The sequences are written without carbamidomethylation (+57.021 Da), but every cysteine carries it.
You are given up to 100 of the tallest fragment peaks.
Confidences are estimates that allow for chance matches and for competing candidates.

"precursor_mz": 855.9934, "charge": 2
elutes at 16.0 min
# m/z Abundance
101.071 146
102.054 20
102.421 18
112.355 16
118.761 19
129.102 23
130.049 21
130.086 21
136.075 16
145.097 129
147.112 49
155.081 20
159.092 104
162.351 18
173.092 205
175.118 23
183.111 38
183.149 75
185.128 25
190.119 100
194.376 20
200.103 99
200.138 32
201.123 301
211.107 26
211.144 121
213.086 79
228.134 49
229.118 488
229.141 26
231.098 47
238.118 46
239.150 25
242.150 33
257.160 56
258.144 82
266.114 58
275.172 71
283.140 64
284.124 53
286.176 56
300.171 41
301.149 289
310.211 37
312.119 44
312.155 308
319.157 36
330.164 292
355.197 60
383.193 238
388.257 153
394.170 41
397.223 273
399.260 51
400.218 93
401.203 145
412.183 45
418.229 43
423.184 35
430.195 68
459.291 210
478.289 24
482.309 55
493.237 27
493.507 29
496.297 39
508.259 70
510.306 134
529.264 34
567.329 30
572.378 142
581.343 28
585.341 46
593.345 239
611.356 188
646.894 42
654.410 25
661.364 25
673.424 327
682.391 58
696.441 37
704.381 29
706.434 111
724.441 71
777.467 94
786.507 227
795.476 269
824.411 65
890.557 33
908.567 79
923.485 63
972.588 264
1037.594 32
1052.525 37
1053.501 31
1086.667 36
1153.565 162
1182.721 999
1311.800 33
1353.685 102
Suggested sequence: VETAQPLWITLALQK
Confidence in the match: 99%
Modifications: none | Error: +0.4 ppm | Explained intensity: 70% | Cleavages seen: 12 of 14 | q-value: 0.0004
Peak annotations:
1182.721: y10
229.118: b2
673.424: y6
312.155: b3-H2O
201.123: a2
330.164: b3
301.149: TAQ internal
397.223: PLW internal
972.588: y8
383.193: b4-H2O
786.507: y7
459.291: y4
173.092: TA internal
611.356: PLWIT internal
388.257: y3
101.071: imm Q
401.203: b4
572.378: y5
510.306: PLWI internal
145.097: TA-CO internal
211.144: PL internal
159.092: imm W
200.103: AQ internal
258.144: y2-NH3
213.086: ET-H2O internal
183.149: PL-CO internal
724.441: PLWITL internal
275.172: y2
430.195: ETAQ internal
283.140: TAQ-H2O internal
257.160: y2-H2O
286.176: TLA internal
399.260: ITLA internal
147.112: y1
231.098: ET internal
646.894: y11-H2O++
300.171: LW internal
529.264: b5
242.150: LQ internal
211.107: b2-H2O
185.128: LA internal
478.289: y8-NH3++
129.102: y1-H2O
130.086: y1-NH3
102.054: imm E
155.081: TA-H2O internal

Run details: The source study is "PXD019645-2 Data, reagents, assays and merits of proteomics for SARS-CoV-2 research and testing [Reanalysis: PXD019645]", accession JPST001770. For digestion, trypsin was used. Instrument = Orbitrap Fusion Lumos.